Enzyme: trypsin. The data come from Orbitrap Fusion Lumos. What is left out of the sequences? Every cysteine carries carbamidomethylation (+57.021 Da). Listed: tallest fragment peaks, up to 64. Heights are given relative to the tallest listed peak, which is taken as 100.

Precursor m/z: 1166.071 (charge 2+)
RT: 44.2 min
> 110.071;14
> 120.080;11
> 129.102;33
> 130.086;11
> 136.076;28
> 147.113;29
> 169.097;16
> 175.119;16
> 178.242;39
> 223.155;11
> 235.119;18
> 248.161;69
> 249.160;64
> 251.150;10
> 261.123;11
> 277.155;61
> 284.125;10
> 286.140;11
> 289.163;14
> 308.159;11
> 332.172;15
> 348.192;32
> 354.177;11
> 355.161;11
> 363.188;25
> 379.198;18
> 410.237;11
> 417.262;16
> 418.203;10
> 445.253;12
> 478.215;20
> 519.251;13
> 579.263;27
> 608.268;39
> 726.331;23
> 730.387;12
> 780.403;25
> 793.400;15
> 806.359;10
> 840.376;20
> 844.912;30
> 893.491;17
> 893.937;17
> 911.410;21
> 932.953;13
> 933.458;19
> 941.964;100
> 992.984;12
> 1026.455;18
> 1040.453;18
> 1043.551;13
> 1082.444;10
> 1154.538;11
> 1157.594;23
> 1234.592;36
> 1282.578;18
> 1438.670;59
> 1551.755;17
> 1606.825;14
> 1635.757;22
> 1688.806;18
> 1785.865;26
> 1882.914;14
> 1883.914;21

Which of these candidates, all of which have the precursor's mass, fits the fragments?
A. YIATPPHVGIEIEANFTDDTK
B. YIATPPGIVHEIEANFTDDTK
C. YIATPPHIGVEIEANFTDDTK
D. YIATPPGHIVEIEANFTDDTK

C

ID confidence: 0.90
Identified fragments: 147.113 = y1+, 248.161 = y2+, 363.188 = y3+, 478.215 = y4+, 579.263 = y5+, 726.331 = y6+, 840.376 = y7+, 911.410 = y8+, 1040.453 = y9+, 1282.578 = y11+, 1438.670 = y13+, 1551.755 = y14+, 1688.806 = y15+, 844.912 = y15++, 1785.865 = y16+, 1882.914 = y17+, 941.964 = y17++, 277.155 = b2+, 348.192 = b3+, 780.403 = b7+, 893.491 = b8+, 129.102 = y1-H2O+, 130.086 = y1-NH3+, 932.953 = y17-H2O++, 933.458 = y17-NH3++, 249.160 = a2+, 223.155 = internal HI-CO, 235.119 = internal PH, 251.150 = internal HI, 286.140 = internal GVE, 332.172 = internal PPH, 445.253 = internal PPHI, 110.071 = imm H, 120.080 = imm F, 136.076 = imm Y, 1883.914 = y17+ iso1